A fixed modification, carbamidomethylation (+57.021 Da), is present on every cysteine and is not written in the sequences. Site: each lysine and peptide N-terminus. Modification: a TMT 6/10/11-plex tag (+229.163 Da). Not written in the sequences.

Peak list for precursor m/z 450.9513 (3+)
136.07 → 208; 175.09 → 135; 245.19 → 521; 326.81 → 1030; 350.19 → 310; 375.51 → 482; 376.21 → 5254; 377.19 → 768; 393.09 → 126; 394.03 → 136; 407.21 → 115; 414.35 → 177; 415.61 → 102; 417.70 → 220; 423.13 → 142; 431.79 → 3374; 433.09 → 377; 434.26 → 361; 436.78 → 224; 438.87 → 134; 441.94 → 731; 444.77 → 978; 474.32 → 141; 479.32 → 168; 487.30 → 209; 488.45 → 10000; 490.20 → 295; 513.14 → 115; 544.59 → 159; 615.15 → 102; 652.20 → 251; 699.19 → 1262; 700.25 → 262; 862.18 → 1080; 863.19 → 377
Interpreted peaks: [(136.07, "Imm-Y"), (245.19, "y2²⁺"), (326.81, "y3²⁺"), (350.19, "b5²⁺"), (376.21, "y1"), (377.19, "y1 isotope"), (431.79, "b6²⁺"), (441.94, "b2"), (444.77, "precursor-H2O³⁺"), (488.45, "b7²⁺"), (652.20, "y3"), (699.19, "b5"), (700.25, "b5 isotope"), (862.18, "b6"), (863.19, "b6 isotope")]
ID: LVAGEYLK
Est. probability: 0.85
Runners-up: IIGDAYLK [0.10]
More than one sequence is compatible with the scan.
Modifications: only the fixed ones | Chemical formula: C58[13C]8H109N11[15N]2O16 | Precursor error: -0.3 ppm | Bond coverage: 4 of 7 | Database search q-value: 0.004 | Protein: PH and SEC7 domain-containing protein 1 (Psd, Q5DTT2) | Protein positions: 589-596 | Organism: Mus musculus | Order taken from the database: L1-V2, A3-E5

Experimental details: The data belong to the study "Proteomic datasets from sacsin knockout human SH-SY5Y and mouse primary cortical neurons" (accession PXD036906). Sample organism: Mus musculus. Proteins were subjected to digestion with trypsin. Note that fragmentation was by CID. Fragments were measured at unit resolution, so match them within 0.5 m/z.